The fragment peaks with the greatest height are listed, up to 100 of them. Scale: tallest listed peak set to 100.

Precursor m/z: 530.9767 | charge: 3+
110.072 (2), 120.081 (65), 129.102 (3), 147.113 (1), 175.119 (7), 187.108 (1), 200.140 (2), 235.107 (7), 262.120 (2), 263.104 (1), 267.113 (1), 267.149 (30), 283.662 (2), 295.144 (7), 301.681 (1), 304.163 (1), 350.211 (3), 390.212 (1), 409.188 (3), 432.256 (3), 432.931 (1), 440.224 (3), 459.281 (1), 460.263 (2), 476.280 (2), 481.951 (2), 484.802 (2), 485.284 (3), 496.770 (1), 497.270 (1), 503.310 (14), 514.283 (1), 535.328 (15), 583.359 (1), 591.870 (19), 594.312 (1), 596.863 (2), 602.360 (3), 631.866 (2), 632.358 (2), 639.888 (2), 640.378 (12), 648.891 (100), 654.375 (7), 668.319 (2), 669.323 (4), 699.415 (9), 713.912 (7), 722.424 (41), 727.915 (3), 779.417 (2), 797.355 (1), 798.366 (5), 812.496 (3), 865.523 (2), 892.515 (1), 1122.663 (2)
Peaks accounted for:
175.119,y1 +R
304.163,y2 +E
432.256,y3 +K
602.360,y5 +AV
301.681,y5^2+
699.415,y6 +P
350.211,y6^2+
812.496,y7 +L
484.802,y8^2+ +R
535.328,y9^2+ +T
591.870,y10^2+ +L
648.891,y11^2+ +N
432.931,y11^3+
722.424,y12^2+ +F
481.951,y12^3+
295.144,b2 +FF
409.188,b3 +N
779.417,b6 +LTR
390.212,b6^2+
583.359,y10-NH3^2+
639.888,y11-H2O^2+
640.378,y11-NH3^2+
713.912,y12-NH3^2+
267.149,a2
262.120,int(FN)
485.284,int(NLTR)
120.081,imm F
Peptide matches: {"FFNLTRLPAVKER": 0.99}
Molecular formula: C74H119N21O18
Precursor error: +2.6 ppm
Matched intensity: 81%
Bonds covered: 11 of 12
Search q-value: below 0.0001
Organism: Akkermansia muciniphila
Measured neutral mass: 1589.908 Da
Order not shown by the fragments: A9-V10

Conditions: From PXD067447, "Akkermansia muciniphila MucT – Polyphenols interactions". Taxonomy: Akkermansia muciniphila ATCC BAA-835. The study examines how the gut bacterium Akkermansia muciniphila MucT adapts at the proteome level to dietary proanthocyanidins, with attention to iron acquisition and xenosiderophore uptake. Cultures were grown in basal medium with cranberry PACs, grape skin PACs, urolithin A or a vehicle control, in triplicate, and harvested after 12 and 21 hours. The sample: strain: MucT (ATCC BAA-835); material: cells; medium: basal medium; treatment: vehicle control; time: 12 h. Protease: trypsin. Mass spectrometer: Orbitrap Exploris 480. Fragmentation method: HCD.